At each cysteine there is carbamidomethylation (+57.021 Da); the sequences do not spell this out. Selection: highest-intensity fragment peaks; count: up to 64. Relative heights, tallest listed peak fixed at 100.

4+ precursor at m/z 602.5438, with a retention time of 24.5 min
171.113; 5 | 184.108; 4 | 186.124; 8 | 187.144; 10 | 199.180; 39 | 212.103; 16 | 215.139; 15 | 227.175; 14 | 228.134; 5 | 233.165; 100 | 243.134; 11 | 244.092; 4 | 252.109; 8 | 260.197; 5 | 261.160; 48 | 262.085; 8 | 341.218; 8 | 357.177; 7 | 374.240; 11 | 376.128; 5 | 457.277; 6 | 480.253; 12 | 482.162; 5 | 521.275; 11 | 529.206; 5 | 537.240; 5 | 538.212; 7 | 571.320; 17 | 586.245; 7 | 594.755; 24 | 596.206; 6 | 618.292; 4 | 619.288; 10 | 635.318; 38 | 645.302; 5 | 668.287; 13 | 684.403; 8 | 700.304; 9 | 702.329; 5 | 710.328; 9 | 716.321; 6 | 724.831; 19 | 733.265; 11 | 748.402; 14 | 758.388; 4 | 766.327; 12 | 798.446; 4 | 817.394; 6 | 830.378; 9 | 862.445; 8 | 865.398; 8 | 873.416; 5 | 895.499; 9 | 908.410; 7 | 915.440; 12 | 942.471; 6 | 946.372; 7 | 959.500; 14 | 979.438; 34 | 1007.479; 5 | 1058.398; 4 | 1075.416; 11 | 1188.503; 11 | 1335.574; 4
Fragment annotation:
260.197 → y2
521.275 → y4
635.318 → y5
748.402 → y6
862.445 → y7
959.500 → y8
480.253 → y8^2+
261.160 → b2
374.240 → b3
724.831 → b12^2+
830.378 → b14^2+
457.277 → y4-CH4SO
571.320 → y5-CH4SO
618.292 → y5-NH3
684.403 → y6-CH4SO
798.446 → y7-CH4SO
895.499 → y8-CH4SO
942.471 → y8-NH3
716.321 → b12-NH3^2+
233.165 → a2
357.177 → internal IEN
376.128 → internal NM[Oxidation]N
482.162 → internal HNDD
700.304 → internal PNINM[Oxidation]N
Peptide: IFIENVHNHNDDPNINM[Oxidation]NLK (prob. 0.90)
Modifications: oxidation on M17; Chemical formula: C103H159N31O34S; Precursor error: +3.1 ppm; Backbone bonds with an ion: 8 of 19; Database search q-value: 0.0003; From protein: YvlB/LiaX N-terminal domain-containing protein (Cthe_2130, A3DHA6); Organism: Acetivibrio thermocellus; Neutral mass: 2406.146 Da; Order not fixed by the main ion series: I1-F2, E4-D12, M17-N18, L19-K20

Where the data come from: Protein digestion was performed with trypsin. Which instrument and fragmentation? Q Exactive and HCD.